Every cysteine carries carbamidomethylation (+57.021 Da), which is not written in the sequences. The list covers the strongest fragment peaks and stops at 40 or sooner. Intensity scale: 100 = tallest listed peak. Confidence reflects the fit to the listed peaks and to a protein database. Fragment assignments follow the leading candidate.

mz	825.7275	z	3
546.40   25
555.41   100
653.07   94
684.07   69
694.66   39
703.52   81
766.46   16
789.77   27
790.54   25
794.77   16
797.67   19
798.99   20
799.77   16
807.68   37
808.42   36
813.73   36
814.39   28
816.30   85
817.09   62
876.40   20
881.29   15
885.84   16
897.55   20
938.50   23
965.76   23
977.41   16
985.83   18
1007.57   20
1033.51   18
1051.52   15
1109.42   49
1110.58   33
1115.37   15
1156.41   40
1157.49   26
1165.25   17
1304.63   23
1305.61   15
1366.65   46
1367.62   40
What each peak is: 546.40 b11-H2O++, 555.41 b11++, 684.07 y12++, 766.46 y6, 789.77 b16++, 797.67 y14++, 881.29 b9, 897.55 y7, 977.41 b19++ or b10-NH3, 1109.42 b11, 1115.37 b21++, 1156.41 y10, 1157.49 y10 iso1, 1165.25 b22++, 1366.65 y12, 1367.62 y12 iso1
Best hit: PGTSQTATHLDPLGSDMEDLYVK (confidence 90%)
PTMs: none; Molecular formula: C106H167N27O39S; Calculated monoisotopic mass: 2474.1635 Da; Error: -1.2 ppm; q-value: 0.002; Measured neutral mass: 2474.161 Da

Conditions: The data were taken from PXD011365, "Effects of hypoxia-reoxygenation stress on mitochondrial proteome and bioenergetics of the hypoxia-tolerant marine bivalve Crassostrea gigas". Taxonomy: Magallana gigas. Sample details: material: gill mitochondria; extract: phosphoprotein-enriched mitochondrial proteins. The peptides result from digestion with trypsin. Fragment masses are of low resolution, good to about 0.5 m/z.